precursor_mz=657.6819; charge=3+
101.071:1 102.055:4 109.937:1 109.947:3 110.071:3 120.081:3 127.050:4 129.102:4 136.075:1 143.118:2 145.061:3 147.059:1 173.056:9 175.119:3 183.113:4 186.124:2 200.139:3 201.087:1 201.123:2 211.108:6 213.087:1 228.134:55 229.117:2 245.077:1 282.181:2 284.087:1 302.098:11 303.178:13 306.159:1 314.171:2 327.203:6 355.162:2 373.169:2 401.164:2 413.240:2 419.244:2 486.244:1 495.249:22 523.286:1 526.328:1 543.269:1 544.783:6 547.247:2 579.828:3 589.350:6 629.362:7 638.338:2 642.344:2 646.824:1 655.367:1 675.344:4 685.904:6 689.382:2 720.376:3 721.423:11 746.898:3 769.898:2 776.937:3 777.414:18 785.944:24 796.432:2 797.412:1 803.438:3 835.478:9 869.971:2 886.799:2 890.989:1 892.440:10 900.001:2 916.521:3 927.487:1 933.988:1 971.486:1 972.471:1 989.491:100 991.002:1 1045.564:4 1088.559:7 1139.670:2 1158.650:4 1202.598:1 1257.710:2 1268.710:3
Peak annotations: {"y1+ +R": 175.119, "y2+ +Q": 303.178, "y4+ +ED": 547.247, "y5+ +K": 675.344, "y6+ +K": 803.438, "y7+ +I": 916.521, "y8+ +E": 1045.564, "y8++": 523.286, "y9+ +L": 1158.650, "y9++": 579.828, "y10+ +V": 1257.710, "y10++": 629.362, "y11++ +I": 685.904, "y12++ +A": 721.423, "y13++ +E": 785.944, "y14++ +V": 835.478, "y15++ +E": 900.001, "b2+ +GD": 173.056, "b3+ +E": 302.098, "b4+ +V": 401.164, "y13-H2O++": 776.937, "y15-H2O++": 890.989, "b3-H2O+": 284.087, "a2+": 145.061, "a4+": 373.169, "int. EAI": 314.171, "int. VEAI": 413.240, "immonium Q": 101.071, "immonium E": 102.055}
Matches:
- GDEVEAIVLEIKKEDQR [very likely, 90%]
Chemical formula: C84H143N23O31; Calculated monoisotopic mass: 1970.0320 Da; Error: -4.1 ppm; Bond coverage: 14 of 16; From protein: 30S ribosomal protein S1 (Amuc_0247, B2UME1); Protein positions: 406-422; Residues the ladder does not order: G1-D2, E14-D15

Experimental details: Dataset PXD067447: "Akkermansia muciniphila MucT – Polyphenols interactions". The sample analysed here came from Akkermansia muciniphila ATCC BAA-835. Sample conditions: strain: MucT (ATCC BAA-835); material: cells; medium: basal medium; treatment: vehicle control; time: 21 h. The protein sample was treated with trypsin for digestion. Which instrument and fragmentation? Orbitrap Exploris 480 and HCD.